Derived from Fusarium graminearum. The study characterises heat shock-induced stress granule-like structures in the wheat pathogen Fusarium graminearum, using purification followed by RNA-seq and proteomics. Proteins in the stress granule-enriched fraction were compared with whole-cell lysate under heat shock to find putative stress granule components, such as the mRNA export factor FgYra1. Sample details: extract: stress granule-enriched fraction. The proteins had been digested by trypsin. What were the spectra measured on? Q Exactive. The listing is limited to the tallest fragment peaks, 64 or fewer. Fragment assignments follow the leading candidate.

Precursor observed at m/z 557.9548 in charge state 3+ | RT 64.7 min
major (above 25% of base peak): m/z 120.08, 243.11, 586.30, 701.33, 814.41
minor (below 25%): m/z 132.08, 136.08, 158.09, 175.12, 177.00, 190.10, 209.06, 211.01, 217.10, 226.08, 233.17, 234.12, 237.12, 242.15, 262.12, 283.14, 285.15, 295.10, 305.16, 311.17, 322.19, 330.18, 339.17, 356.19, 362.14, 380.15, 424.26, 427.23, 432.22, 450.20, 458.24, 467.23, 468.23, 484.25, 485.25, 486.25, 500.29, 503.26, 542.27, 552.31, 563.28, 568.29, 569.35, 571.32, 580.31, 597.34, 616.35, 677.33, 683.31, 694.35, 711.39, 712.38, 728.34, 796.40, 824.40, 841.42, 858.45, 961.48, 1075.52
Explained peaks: 120.08 is immonium F; 136.08 is immonium Y; 158.09 is y1-NH3; 175.12 is y1; 226.08 is b2-NH3; 234.12 is internal NF-CO; 242.15 is internal QI; 243.11 is b2; 262.12 is internal NF; 285.15 is internal GLN; 305.16 is y2-NH3; 322.19 is y2; 339.17 is b3-NH3; 356.19 is b3; 362.14 is internal DTY-H2O; 380.15 is internal DTY; 427.23 is b4; 432.22 is internal GLNF; 467.23 is b5-NH3; 468.23 is y3-NH3; 484.25 is b5; 485.25 is y3; 568.29 is y4-H2O; 580.31 is b6-NH3; 586.30 is y4; 597.34 is b6; 683.31 is y5-H2O; 694.35 is b7-NH3; 701.33 is y5; 796.40 is y6-H2O; 814.41 is y6; 841.42 is b8-NH3; 858.45 is b8; 961.48 is y7; 1075.52 is y8
Candidates:
1) NQIAGLNFIDTYFR - 99%
Molecular formula: C77H114N20O22
Monoisotopic mass: 1670.8417 Da
Precursor mass error: +0.5 ppm
Share of listed intensity explained: 83%
Backbone bonds with an ion: 12 of 13
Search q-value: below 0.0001
Neutral mass: 1670.843 Da